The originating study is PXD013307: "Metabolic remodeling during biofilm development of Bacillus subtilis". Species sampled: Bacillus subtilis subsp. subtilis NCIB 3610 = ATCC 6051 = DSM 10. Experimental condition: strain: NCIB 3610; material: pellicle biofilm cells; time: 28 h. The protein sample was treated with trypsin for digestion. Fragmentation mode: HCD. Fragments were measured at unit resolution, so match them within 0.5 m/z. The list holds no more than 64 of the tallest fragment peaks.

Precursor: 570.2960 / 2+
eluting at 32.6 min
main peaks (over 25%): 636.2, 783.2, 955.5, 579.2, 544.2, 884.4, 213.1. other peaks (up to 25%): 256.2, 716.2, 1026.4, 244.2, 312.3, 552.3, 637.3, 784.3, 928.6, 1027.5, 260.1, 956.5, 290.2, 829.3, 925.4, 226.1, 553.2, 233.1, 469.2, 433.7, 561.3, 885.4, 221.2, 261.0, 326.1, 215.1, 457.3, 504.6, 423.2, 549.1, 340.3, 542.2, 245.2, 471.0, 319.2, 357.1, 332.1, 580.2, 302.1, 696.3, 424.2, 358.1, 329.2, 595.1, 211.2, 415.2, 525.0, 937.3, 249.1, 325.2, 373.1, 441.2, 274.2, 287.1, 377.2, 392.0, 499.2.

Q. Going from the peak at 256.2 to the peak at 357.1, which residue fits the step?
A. The difference is 100.9, which corresponds to threonine (T), residue mass 101.0.

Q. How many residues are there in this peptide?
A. Its length is 11 residues.

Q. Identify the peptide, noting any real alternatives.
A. IAATFGPYSGR
ID confidence: near certain

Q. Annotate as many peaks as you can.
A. {"215.1": "y2-17", "256.2": "b3", "290.2": "y5(2+)", "302.1": "y3-17", "319.2": "y3", "329.2": "a4", "357.1": "b4", "392.0": "y7(2+)", "579.2": "y5", "580.2": "y5 isotope", "636.2": "y6", "637.3": "y6 isotope", "783.2": "y7", "784.3": "y7 isotope", "884.4": "y8", "885.4": "y8 isotope", "955.5": "y9", "956.5": "y9 isotope", "1026.4": "y10", "1027.5": "y10 isotope"}

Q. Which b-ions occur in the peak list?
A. b3 and b4.

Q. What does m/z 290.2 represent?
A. mz=290.2; ion=y5(2+); description=the last 5 residues (PYSGR), charge 2+